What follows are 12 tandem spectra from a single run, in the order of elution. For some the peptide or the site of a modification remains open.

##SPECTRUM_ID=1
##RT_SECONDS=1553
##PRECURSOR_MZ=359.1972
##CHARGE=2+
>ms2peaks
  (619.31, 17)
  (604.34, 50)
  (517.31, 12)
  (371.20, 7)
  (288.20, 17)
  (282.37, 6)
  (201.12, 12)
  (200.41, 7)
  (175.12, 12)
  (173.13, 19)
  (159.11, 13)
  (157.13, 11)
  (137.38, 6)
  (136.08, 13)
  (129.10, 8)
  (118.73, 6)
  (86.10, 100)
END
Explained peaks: no assignments
Match: unknown

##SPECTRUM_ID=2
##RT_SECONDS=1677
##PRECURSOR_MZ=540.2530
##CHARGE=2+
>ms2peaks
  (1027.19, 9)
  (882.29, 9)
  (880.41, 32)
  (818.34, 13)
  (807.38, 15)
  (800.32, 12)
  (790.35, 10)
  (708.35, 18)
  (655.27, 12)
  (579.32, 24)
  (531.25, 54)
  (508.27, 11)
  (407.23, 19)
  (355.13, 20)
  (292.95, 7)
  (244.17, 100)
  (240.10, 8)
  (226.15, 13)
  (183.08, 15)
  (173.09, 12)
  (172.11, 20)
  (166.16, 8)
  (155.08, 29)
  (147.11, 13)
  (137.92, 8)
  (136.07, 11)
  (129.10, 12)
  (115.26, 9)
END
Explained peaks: y1 +K 147.11, y2 +P 244.17, y3 +Y 407.23, y4 +T 508.27, y5 +A 579.32, y6 +E 708.35, y8 +GD 880.41, y1-H2O 129.10, y2-H2O 226.15, b2-NH3 183.08, b3-NH3 240.10, b4-NH3 355.13, b7-H2O 655.27, b8-H2O 818.34, a2 172.11, precursor-H2O 2+ 531.25, int(AT-H2O) 155.08, int(AT) 173.09, immonium Y 136.07
Match: QAGDEATYPK [firm, 99%]
Molecular formula: C46H70N12O18
Intensity explained: 84%
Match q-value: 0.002
Order not shown by the fragments: Q1-A2, G3-D4

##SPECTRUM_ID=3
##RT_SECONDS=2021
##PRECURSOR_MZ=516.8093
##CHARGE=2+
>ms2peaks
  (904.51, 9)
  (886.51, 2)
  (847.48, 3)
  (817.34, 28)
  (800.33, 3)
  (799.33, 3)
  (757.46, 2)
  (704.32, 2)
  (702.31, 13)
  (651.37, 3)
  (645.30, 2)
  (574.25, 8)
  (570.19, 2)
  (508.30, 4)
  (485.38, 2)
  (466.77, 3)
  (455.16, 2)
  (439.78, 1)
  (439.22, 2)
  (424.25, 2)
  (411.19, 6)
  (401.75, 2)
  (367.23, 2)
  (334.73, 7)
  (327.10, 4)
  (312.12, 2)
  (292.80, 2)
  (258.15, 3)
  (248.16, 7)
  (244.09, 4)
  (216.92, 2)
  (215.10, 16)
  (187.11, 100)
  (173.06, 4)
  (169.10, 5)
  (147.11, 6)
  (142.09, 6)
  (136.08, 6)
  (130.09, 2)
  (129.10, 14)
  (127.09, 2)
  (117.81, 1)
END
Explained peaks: y1 +K 147.11, y3 +YE 439.22, y5 +IV 651.37, y7 +PV 847.48, y7 2+ 424.25, y8 +G 904.51, b7 757.46, b8 +E 886.51, y1-H2O 129.10, y1-NH3 130.09, y2-H2O 258.15, b2-NH3 169.10, precursor-NH3 2+ 508.30, immonium Y 136.08
Match: KGPVIVYEK [good, 90%]
Molecular formula: C49H81N11O13
Intensity explained: 21%
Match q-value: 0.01
Order not shown by the fragments: P3-V4, I5-V6

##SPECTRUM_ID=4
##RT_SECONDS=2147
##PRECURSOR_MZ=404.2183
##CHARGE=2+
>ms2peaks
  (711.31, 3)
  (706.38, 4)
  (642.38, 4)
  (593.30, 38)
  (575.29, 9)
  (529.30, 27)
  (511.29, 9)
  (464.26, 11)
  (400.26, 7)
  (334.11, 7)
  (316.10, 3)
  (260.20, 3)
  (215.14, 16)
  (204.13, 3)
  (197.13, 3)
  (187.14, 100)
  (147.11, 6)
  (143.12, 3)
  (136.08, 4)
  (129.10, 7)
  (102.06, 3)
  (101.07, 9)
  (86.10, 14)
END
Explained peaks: y1 +K 147.11, y2 +L 260.20, y4 +GM(ox) 464.26, y5 +E 593.30, y6 +L 706.38, b2 +TL 215.14, y1-H2O 129.10, y4-CH4SO 400.26, y5-CH4SO 529.30, y5-H2O 575.29, y6-CH4SO 642.38, b2-H2O 197.13, a2 187.14, int(EGM(ox)-H2O) 316.10, int(EGM(ox)) 334.11, immonium L/I 86.10, immonium E 102.06
Match: TLEGM(ox)LK [good, 90%]
Molecular formula: C34H62N8O12S
Intensity explained: 89%
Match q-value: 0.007
Order not shown by the fragments: G4-M5

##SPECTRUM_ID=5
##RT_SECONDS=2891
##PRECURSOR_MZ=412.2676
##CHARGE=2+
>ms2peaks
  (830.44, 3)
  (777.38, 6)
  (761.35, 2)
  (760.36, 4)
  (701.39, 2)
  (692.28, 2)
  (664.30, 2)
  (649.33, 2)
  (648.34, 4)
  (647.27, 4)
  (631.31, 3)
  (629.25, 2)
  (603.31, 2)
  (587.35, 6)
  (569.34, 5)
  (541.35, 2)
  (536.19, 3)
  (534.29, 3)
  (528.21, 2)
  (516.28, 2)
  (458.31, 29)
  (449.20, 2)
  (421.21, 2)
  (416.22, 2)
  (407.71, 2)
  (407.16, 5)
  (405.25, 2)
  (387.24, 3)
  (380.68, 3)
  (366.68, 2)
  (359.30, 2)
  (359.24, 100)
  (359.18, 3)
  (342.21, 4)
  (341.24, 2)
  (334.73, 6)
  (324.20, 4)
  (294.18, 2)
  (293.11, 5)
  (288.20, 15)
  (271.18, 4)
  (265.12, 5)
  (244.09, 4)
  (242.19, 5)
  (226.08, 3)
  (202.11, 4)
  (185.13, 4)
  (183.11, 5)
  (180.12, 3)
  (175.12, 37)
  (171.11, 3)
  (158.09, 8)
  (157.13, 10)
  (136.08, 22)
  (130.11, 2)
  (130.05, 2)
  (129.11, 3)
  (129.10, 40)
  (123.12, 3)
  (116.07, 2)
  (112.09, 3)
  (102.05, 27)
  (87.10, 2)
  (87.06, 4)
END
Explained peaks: no assignments
Match: no reliable match

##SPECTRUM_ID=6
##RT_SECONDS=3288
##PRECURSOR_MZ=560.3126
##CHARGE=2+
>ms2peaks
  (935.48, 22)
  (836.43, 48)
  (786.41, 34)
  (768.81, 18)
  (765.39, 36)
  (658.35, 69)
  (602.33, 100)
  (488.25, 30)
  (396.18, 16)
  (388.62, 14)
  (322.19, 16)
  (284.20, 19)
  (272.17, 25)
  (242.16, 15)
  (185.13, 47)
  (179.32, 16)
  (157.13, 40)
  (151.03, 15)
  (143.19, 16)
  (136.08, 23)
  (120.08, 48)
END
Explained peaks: y6 602.33, y7 +Y 765.39, y8 +A 836.43, b2 +AL 185.13, b3 +V 284.20, y5-NH3 488.25, a2 157.13, immonium Y 136.08
Match: ALVAYPATTGR [good, 90%]
Molecular formula: C50H82N14O15
Intensity explained: 51%
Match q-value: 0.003
Order not shown by the fragments: A1-L2, P6-R11

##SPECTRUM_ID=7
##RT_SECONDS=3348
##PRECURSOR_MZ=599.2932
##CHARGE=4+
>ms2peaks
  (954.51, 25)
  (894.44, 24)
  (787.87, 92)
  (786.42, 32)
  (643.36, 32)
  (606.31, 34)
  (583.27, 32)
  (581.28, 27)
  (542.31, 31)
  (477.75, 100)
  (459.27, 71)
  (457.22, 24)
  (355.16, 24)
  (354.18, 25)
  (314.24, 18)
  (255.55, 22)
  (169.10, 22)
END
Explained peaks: y4 459.27, y5 +M(ox) 606.31, y6 2+ +T 354.18, b5 583.27, b8 +PTL 894.44, b14 2+ 787.87, y5-CH4SO 542.31
Match: M(ox)AQHVPTLHPTSEELTM(ox)GNIR [good, 90%]
Molecular formula: C100H164N30O34S2
Intensity explained: 49%
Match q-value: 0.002
Order not shown by the fragments: M1-V5, P6-L8, H9-E14, G18-R21

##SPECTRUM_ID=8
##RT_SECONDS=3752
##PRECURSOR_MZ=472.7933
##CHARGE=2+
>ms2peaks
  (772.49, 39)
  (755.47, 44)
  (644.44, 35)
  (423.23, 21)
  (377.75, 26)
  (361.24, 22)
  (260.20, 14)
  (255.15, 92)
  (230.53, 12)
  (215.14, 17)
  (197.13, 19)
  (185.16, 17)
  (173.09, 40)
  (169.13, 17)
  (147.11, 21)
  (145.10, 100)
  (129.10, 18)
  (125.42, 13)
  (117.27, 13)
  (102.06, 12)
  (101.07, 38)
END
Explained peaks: y1 +K 147.11, y2 +L 260.20, y3 +T 361.24, y6 +GLL 644.44, y7 +Q 772.49, b2 +TA 173.09, y1-H2O 129.10, y7-NH3 755.47, y7-H2O 2+ 377.75, a2 145.10, int(LT-H2O) 197.13, int(LT) 215.14, immonium Q 101.07
Match: TAQGLLTLK [good, 90%]
Molecular formula: C42H77N11O13
Intensity explained: 69%
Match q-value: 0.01
Order not shown by the fragments: T1-A2, G4-L6

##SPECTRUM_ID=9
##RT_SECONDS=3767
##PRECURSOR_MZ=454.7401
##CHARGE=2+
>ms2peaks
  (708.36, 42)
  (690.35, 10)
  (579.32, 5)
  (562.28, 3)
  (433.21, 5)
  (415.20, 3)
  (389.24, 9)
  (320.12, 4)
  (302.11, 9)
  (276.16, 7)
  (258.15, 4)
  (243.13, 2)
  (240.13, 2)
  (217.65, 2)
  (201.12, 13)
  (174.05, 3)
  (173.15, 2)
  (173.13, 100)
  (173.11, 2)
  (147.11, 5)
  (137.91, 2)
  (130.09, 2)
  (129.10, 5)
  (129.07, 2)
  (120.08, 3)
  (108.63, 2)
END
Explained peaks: no assignments
Match: no peptide assigned

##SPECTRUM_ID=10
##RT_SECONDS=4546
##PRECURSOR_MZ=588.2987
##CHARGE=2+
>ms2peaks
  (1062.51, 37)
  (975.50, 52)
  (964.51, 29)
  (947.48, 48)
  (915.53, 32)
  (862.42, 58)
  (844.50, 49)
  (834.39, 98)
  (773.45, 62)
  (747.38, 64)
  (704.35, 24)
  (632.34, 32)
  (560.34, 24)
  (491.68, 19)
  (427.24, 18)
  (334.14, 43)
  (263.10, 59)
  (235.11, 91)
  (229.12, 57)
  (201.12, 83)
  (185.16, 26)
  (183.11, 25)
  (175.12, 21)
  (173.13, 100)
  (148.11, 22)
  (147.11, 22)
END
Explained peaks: y1 +R 175.12, y5 632.34, y7 +SD 834.39, y8 +L 947.48, y9 +D 1062.51, b2 +LD 229.12, a2 201.12
Match: LDLSDLQSER [firm, 98%]
Molecular formula: C48H82N14O20
Intensity explained: 31%
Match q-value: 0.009
Order not shown by the fragments: S4-D5, L6-E9

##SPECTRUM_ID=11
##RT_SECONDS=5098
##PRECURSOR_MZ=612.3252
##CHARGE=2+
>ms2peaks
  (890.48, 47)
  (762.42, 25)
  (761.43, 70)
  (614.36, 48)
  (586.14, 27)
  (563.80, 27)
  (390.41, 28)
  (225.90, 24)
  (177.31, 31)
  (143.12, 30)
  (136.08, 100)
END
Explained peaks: y6 614.36, y7 +F 761.43, y8 +E 890.48, a2 143.12, immonium Y 136.08
Match: GLYEFSPAAIR [good, 90%]
Molecular formula: C57H86N14O16
Intensity explained: 65%
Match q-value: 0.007
Order not shown by the fragments: G1-Y3, S6-R11

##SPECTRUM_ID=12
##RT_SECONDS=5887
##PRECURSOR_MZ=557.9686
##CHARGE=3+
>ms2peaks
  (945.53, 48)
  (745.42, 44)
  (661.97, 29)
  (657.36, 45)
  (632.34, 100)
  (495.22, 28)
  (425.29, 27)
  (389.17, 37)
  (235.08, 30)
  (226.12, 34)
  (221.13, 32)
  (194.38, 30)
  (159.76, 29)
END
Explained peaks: y5 632.34, y6 +L 745.42, y8 +SL 945.53, b4 389.17, int(PQ) 226.12
Match: SAETIPQSLLDLQTR [good, 90%]
Molecular formula: C71H122N20O26
Intensity explained: 51%
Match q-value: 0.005
Order not shown by the fragments: S1-T4, I5-Q7, S8-L9, D11-R15

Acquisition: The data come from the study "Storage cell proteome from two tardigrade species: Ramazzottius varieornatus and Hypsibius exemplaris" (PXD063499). Organisms in this study: Ramazzottius varieornatus and Hypsibius exemplaris. Experimental condition: material: storage cells; treatment: starved 48 h. Digestion of the proteins employed trypsin. Spectra were recorded on Orbitrap Exploris 480 using HCD fragmentation.